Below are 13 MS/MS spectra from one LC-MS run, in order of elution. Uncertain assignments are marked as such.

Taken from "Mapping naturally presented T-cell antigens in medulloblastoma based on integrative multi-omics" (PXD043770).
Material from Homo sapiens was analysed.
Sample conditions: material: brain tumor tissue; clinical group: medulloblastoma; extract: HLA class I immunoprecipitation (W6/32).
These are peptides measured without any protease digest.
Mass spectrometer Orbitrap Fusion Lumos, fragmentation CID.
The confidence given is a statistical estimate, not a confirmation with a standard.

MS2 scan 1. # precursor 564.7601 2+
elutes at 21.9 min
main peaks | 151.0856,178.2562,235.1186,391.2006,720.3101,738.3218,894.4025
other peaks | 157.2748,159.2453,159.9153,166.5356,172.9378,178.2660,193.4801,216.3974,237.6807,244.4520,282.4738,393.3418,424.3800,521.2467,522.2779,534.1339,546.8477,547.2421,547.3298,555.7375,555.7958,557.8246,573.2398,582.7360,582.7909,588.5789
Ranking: no reliable match

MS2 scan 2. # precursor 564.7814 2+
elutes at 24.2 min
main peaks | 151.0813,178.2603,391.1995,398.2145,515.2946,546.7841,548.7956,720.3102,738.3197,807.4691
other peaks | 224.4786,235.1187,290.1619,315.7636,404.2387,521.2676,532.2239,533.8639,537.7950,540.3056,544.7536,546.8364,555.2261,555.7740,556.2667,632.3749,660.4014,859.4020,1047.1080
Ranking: unidentified

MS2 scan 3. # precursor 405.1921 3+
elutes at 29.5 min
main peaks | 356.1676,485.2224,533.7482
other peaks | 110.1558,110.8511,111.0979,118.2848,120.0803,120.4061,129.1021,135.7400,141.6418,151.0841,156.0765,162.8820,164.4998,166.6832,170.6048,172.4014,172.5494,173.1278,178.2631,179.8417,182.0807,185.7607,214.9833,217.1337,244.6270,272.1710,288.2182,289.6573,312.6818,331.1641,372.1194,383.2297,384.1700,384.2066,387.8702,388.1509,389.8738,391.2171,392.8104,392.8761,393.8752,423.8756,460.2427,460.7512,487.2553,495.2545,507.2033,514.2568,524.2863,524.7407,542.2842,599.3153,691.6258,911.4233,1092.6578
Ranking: none found

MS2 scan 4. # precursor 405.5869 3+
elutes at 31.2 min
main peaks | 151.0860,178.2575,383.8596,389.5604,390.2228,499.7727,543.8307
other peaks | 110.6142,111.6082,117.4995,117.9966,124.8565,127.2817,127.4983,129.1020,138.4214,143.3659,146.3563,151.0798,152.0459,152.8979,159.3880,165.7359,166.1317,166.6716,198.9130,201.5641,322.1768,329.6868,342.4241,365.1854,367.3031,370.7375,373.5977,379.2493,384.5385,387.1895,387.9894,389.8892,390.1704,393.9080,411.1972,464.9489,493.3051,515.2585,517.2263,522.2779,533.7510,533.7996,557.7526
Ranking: no confident match

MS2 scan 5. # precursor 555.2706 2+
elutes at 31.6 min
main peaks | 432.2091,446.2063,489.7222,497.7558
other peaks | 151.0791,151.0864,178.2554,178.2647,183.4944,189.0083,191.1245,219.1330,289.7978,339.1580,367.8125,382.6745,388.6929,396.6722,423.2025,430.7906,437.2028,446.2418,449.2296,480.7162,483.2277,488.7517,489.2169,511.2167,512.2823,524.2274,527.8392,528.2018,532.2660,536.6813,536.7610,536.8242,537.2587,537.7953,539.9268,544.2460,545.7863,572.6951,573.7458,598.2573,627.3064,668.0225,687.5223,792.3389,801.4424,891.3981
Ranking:
#1 DPNRDGHVSL [99%]
Fragment ions: 219.1330: y2; 396.6722: b7++; 437.2028: b8-H2O++; 446.2063: b8++; 449.2296: y8++; 480.7162: b9-H2O++; 483.2277: b4; 488.7517: y9-H2O++; 489.7222: b9++; 497.7558: y9++; 512.2823: y5; 598.2573: b5; 627.3064: y6; 792.3389: b7; 891.3981: b8

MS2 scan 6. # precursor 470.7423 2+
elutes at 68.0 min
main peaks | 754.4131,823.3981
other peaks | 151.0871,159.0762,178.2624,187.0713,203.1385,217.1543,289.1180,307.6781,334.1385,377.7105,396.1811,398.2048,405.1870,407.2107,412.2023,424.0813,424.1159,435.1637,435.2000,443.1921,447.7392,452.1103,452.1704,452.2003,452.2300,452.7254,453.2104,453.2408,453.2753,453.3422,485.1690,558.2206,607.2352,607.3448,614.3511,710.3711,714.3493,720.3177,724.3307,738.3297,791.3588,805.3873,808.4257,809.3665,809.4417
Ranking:
#1 DAFKDFVV [80%]
Fragment ions: 159.0762: a2; 187.0713: b2; 217.1543: y2; 334.1385: b3; 377.7105: y6++; 412.2023: b7++; 607.3448: y5; 724.3307: b6; 754.4131: y6; 805.3873: b7-H2O; 808.4257: y7-NH3; 823.3981: b7

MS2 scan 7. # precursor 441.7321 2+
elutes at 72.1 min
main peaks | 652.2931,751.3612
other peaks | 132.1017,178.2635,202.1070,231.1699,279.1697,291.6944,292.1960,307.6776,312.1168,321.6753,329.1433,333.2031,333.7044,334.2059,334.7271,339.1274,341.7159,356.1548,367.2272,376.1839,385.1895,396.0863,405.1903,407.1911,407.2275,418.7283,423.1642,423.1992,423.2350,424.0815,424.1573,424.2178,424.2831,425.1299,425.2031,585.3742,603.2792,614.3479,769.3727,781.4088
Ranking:
#1 IPGPGDDVL [80%]
Fragment ions: 132.1017: y1; 231.1699: y2; 652.2931: b7; 751.3612: b8; 769.3727: y8

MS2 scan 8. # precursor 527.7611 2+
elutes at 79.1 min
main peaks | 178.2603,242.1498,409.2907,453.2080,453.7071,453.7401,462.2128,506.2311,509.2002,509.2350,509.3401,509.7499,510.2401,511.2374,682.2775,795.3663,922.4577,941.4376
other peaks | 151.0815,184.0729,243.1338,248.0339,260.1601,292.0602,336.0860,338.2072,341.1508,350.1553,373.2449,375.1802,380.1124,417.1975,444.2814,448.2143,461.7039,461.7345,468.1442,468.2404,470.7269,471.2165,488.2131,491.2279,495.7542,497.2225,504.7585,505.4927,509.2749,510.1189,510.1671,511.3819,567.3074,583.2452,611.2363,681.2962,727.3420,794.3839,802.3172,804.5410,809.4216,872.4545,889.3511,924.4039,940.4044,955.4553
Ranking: not identified

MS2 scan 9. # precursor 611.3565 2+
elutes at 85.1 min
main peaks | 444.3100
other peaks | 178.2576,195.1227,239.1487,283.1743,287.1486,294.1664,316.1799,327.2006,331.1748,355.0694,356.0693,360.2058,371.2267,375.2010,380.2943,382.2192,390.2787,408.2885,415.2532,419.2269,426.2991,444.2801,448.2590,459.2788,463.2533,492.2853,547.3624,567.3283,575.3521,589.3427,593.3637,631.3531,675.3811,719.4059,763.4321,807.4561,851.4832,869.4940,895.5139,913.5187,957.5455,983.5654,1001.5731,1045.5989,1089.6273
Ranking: none found

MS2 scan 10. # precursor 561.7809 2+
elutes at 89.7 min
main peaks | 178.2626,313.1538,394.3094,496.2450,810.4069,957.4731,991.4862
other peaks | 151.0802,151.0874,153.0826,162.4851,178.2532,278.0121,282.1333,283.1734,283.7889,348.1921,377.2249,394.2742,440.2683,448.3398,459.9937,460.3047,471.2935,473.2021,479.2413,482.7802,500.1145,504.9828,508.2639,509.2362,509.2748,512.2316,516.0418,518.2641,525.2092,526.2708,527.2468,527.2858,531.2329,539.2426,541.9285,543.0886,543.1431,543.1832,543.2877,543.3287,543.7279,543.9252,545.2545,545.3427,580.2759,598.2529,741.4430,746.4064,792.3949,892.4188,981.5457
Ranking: unknown

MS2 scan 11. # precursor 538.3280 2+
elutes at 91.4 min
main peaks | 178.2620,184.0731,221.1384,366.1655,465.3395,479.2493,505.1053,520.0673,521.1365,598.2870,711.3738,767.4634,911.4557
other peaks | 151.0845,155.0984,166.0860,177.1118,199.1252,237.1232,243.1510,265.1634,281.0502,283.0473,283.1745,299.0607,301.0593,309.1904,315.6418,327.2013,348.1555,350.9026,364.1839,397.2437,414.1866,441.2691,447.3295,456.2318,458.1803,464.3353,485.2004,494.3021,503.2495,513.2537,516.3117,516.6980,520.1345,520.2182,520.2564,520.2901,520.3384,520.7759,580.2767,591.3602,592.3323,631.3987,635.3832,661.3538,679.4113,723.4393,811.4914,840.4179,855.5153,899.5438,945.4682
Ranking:
#1 RITLLDVVF [25%]
Fragment ions: 166.0860: y1; 397.2437: b7-H2O++; 479.2493: y4; 592.3323: y5; 811.4914: b7
Likely co-fragmented peptide: SYAYILEAF [z=2] - 237.1232: y2; 366.1655: y3; 485.2004: b4; 598.2870: b5; 711.3738: b6; 840.4179: b7; 911.4557: b8

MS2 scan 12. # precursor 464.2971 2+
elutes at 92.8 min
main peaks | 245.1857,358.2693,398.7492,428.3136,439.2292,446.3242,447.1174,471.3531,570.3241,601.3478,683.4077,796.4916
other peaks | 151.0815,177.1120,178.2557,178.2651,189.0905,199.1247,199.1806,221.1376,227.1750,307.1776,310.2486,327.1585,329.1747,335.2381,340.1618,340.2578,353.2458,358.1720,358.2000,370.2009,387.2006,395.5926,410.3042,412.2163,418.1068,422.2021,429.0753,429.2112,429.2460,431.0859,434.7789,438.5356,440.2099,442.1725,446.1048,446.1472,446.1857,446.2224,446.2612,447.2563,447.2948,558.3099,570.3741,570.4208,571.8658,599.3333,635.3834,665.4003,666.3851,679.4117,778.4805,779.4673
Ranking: none found

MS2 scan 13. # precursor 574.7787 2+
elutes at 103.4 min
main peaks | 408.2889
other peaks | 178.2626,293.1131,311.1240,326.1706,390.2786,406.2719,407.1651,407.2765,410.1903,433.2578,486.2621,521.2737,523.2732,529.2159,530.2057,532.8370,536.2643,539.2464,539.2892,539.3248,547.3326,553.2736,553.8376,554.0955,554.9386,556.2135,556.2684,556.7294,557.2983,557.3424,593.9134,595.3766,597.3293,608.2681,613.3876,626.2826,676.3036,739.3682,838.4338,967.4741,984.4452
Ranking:
#1 DIFSYLVEY [90%]
Fragment ions: 293.1131: y2-H2O; 311.1240: y2; 410.1903: y3; 523.2732: y4; 608.2681: b5-H2O; 626.2826: b5; 739.3682: b6; 838.4338: b7; 967.4741: b8